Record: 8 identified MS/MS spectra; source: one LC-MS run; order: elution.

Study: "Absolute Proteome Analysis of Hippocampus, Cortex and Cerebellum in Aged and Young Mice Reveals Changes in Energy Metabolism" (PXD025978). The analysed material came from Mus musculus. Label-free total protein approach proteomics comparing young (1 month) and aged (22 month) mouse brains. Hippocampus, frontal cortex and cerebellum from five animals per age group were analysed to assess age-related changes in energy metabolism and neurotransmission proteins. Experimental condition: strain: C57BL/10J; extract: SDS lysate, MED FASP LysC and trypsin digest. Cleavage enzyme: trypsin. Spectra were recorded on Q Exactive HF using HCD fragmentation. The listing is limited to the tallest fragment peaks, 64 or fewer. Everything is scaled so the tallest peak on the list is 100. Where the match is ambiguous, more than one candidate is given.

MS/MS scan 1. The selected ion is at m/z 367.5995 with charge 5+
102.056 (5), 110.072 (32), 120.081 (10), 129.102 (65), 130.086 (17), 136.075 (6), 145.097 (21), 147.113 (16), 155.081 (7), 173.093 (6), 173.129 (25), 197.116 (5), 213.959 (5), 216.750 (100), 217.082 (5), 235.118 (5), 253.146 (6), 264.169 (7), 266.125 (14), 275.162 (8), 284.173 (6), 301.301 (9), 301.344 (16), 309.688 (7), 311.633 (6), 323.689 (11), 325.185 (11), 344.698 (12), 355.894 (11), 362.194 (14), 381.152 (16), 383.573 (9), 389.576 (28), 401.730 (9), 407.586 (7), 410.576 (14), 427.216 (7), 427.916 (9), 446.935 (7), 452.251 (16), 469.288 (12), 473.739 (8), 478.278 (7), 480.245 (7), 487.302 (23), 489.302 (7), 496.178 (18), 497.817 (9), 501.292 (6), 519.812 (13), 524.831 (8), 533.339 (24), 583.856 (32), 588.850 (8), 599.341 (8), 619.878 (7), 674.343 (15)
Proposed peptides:
  HQDDTATATRHLRIAK [90%]
Explained intensity: 38%; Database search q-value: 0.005; Residues the ladder does not order: H1-Q2, T5-A6, T9-A15
Peak assignments: 147.113 [y(1)+]; 497.817 [y(8)++]; 533.339 [y(9)++]; 355.894 [y(9)+++]; 583.856 [y(10)++]; 389.576 [y(10)+++]; 446.935 [y(12)+++]; 266.125 [b(2)+]; 381.152 [b(3)+]; 496.178 [b(4)+]; 129.102 [y(1)-H2O+]; 130.086 [y(1)-NH3+]; 489.302 [y(8)-NH3++]; 524.831 [y(9)-NH3++]; 110.072 [H immonium]

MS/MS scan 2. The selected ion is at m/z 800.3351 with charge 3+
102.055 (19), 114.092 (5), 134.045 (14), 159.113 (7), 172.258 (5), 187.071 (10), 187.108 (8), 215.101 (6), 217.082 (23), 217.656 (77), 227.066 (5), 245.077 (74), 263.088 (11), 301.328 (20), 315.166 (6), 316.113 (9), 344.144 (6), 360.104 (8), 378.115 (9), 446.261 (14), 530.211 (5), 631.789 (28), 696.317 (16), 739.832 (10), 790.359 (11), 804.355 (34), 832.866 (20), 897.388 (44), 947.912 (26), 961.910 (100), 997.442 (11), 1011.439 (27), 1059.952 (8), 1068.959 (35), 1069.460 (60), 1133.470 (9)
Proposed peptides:
  LYERRGGGSGGGDESEGEEVDED [90%]
Explained intensity: 75%; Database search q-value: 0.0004; Residues the ladder does not order: L1-D13
Peak assignments: 134.045 [y(1)+]; 263.088 [y(2)+]; 378.115 [y(3)+]; 631.789 [b(13)++]; 696.317 [b(14)++]; 739.832 [b(15)++]; 804.355 [b(16)++]; 832.866 [b(17)++]; 897.388 [b(18)++]; 961.910 [b(19)++]; 1011.439 [b(20)++]; 1068.959 [b(21)++]; 1133.470 [b(22)++]; 245.077 [y(2)-H2O+]; 360.104 [y(3)-H2O+]; 1059.952 [b(21)-H2O++]; 187.071 [int(EG)]; 187.108 [int(VD-CO)]; 215.101 [int(VD)]; 217.082 [int(ES)]; 316.113 [int(EGE)]; 344.144 [int(EVD)]; 102.055 [E immonium]; 1069.460 [b(21)++ iso1]

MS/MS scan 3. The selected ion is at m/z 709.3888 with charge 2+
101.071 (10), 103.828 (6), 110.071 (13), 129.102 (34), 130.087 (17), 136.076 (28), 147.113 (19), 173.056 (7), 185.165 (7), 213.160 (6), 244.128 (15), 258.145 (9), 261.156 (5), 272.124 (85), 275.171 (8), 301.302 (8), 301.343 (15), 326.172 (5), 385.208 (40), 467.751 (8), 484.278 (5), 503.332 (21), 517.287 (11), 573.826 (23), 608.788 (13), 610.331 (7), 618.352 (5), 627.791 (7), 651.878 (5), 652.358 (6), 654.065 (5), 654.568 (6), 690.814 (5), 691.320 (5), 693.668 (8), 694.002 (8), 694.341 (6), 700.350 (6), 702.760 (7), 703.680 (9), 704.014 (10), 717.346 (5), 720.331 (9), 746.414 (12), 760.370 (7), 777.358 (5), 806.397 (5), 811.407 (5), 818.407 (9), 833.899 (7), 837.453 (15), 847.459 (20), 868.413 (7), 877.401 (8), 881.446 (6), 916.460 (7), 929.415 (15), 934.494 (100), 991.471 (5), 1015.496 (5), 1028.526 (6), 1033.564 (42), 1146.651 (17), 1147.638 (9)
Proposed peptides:
  DGVLVSTQDSRIK [99%]
Explained intensity: 60%; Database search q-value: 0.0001; Residues the ladder does not order: S10-I12
Peak assignments: 147.113 [y(1)+]; 503.332 [y(4)+]; 618.352 [y(5)+]; 746.414 [y(6)+]; 847.459 [y(7)+]; 934.494 [y(8)+]; 467.751 [y(8)++]; 1033.564 [y(9)+]; 517.287 [y(9)++]; 1146.651 [y(10)+]; 573.826 [y(10)++]; 651.878 [y(12)++]; 173.056 [b(2)+]; 272.124 [b(3)+]; 385.208 [b(4)+]; 484.278 [b(5)+]; 129.102 [y(1)-H2O+]; 130.087 [y(1)-NH3+]; 244.128 [a(3)+]; 185.165 [int(VL-CO)]; 213.160 [int(VL)]; 101.071 [Q immonium]

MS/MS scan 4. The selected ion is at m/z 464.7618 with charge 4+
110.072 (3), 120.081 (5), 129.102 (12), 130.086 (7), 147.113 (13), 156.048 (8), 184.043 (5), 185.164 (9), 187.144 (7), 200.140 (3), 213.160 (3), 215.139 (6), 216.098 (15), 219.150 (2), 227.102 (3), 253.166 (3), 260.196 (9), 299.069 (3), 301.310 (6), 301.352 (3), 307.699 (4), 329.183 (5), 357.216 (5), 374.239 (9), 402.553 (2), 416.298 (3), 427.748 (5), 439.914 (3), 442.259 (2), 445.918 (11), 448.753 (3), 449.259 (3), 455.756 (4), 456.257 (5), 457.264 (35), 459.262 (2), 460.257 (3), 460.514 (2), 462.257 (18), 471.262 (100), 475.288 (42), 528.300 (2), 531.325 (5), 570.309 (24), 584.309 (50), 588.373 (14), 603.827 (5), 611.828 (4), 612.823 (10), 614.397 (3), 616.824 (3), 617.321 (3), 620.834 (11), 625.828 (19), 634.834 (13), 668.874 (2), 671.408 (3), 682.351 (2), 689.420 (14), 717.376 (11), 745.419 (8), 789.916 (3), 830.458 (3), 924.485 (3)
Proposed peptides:
  LRLEREGSPETLTNLK [99%]
Explained intensity: 63%; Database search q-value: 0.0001; Residues the ladder does not order: L1-G7, P9-E10
Peak assignments: 147.113 [y(1)+]; 260.196 [y(2)+]; 374.239 [y(3)+]; 475.288 [y(4)+]; 588.373 [y(5)+]; 689.420 [y(6)+]; 427.748 [b(7)++]; 471.262 [b(8)++]; 584.309 [b(10)++]; 634.834 [b(11)++]; 129.102 [y(1)-H2O+]; 130.086 [y(1)-NH3+]; 357.216 [y(3)-NH3+]; 671.408 [y(6)-H2O+]; 449.259 [y(8)-H2O++]; 253.166 [b(2)-NH3+]; 924.485 [b(8)-NH3+]; 462.257 [b(8)-H2O++]; 625.828 [b(11)-H2O++]; 789.916 [b(14)-H2O++]; 460.257 [p-H2O++++]; 187.144 [int(TL-CO)]; 215.139 [int(TL)]; 216.098 [int(TN)]; 227.102 [int(PE)]; 329.183 [int(LTN)]

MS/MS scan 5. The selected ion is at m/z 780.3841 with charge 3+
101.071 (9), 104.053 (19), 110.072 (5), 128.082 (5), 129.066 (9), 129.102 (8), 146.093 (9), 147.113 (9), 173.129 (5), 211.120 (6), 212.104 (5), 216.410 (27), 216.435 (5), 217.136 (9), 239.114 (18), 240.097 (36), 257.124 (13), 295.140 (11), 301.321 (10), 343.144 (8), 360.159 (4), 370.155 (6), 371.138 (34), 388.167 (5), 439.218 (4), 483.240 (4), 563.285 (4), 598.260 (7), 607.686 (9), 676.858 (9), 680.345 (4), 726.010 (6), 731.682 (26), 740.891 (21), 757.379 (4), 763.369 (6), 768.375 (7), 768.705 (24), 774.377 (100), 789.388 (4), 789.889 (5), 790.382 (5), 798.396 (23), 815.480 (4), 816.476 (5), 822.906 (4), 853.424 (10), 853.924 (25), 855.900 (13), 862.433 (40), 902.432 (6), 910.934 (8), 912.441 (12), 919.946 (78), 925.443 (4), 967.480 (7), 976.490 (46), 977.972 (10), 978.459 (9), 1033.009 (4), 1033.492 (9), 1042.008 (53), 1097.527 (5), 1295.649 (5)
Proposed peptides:
  QQMLDQDELLASTRRDYEK [99%]
Explained intensity: 67%; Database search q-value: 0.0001; Residues the ladder does not order: E8-L10, A11-D16, Y17-E18
Peak assignments: 147.113 [y(1)+]; 439.218 [y(3)+]; 563.285 [y(9)++]; 740.891 [y(12)++]; 798.396 [y(13)++]; 862.433 [y(14)++]; 919.946 [y(15)++]; 976.490 [y(16)++]; 1042.008 [y(17)++]; 257.124 [b(2)+]; 388.167 [b(3)+]; 129.102 [y(1)-H2O+]; 789.889 [y(13)-NH3++]; 853.424 [y(14)-H2O++]; 853.924 [y(14)-NH3++]; 910.934 [y(15)-H2O++]; 1033.009 [y(17)-H2O++]; 1033.492 [y(17)-NH3++]; 1097.527 [y(18)-NH3++]; 239.114 [b(2)-H2O+]; 240.097 [b(2)-NH3+]; 370.155 [b(3)-H2O+]; 371.138 [b(3)-NH3+]; 483.240 [b(4)-H2O+]; 598.260 [b(5)-H2O+]; 101.071 [a(1)+]; 774.377 [p-H2O+++]; 360.159 [int(MLD)]; 104.053 [M immonium]

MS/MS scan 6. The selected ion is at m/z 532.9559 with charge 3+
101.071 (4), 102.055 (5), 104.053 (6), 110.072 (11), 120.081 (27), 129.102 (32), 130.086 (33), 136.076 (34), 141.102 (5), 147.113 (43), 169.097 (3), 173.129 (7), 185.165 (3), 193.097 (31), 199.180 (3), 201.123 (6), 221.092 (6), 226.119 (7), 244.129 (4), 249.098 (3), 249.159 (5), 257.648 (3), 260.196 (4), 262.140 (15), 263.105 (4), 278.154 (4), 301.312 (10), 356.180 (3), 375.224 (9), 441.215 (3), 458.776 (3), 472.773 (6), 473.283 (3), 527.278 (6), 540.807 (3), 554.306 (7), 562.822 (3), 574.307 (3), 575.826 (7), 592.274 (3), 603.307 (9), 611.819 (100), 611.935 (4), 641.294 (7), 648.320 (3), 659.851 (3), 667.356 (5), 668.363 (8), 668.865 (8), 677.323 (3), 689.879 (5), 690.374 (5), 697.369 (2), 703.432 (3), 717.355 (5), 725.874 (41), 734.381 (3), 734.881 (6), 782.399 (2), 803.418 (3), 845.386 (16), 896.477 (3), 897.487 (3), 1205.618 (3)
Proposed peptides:
  RNSRLGFLYDLDK [99%]
Explained intensity: 63%; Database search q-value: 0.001; Residues the ladder does not order: R1-R4, L5-L8
Peak assignments: 147.113 [y(1)+]; 262.140 [y(2)+]; 375.224 [y(3)+]; 257.648 [b(4)++]; 472.773 [b(8)++]; 554.306 [b(9)++]; 611.819 [b(10)++]; 668.363 [b(11)++]; 725.874 [b(12)++]; 129.102 [y(1)-H2O+]; 130.086 [y(1)-NH3+]; 244.129 [y(2)-H2O+]; 603.307 [b(10)-NH3++]; 659.851 [b(11)-NH3++]; 717.355 [b(12)-NH3++]; 527.278 [p-NH3+++]; 120.081 [F immonium]; 136.076 [Y immonium]; 668.865 [b(11)++ iso1]

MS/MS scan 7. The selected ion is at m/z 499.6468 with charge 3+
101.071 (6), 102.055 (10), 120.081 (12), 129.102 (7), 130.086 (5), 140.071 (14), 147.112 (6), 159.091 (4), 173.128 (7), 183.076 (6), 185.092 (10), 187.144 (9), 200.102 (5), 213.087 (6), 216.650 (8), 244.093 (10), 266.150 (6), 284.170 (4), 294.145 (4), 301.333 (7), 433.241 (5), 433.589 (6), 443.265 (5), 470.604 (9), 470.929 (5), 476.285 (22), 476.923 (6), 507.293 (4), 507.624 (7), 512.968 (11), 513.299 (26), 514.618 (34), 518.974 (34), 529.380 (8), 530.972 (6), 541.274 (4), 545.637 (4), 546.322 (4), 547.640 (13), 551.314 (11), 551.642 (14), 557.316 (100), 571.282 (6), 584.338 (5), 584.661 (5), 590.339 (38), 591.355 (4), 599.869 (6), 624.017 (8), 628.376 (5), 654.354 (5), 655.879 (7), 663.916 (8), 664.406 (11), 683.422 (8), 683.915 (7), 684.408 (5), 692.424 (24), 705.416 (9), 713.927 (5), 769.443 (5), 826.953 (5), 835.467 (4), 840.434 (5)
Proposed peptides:
  LGTIDRIAQRIIK [90%]
Explained intensity: 13%; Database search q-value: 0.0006; Residues the ladder does not order: T3-Q9
Peak assignments: 147.112 [y(1)+]; 187.144 [y(3)++]; 529.380 [y(4)+]; 663.916 [y(11)++]; 692.424 [y(12)++]; 129.102 [y(1)-H2O+]; 130.086 [y(1)-NH3+]; 683.422 [y(12)-H2O++]; 683.915 [y(12)-NH3++]; 101.071 [Q immonium]

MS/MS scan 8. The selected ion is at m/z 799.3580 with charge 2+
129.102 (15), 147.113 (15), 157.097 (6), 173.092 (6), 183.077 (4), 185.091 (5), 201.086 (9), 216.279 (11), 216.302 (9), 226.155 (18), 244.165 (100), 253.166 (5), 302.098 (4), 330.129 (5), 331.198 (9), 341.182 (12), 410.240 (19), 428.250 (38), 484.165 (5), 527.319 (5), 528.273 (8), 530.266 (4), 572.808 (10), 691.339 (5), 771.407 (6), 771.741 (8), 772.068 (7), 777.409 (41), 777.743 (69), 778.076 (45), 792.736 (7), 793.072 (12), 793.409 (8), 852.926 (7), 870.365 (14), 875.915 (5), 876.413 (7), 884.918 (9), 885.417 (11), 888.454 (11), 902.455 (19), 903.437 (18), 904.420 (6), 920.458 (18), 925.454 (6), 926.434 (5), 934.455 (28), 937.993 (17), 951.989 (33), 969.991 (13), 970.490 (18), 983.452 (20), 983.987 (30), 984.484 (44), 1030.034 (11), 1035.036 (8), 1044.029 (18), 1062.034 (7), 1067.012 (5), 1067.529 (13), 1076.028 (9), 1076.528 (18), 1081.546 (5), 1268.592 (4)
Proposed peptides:
  EAEDGIIAYDDCGVK [90%]
Explained intensity: 10%; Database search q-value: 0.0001; Residues the ladder does not order: E1-A2, D4-I6, A8-V14
Peak assignments: 147.113 [y(1)+]; 870.365 [y(8)+]; 983.452 [y(9)+]; 1268.592 [y(12)+]; 201.086 [b(2)+]; 330.129 [b(3)+]; 129.102 [y(1)-H2O+]; 183.077 [b(2)-H2O+]; 484.165 [b(5)-H2O+]; 173.092 [a(2)+]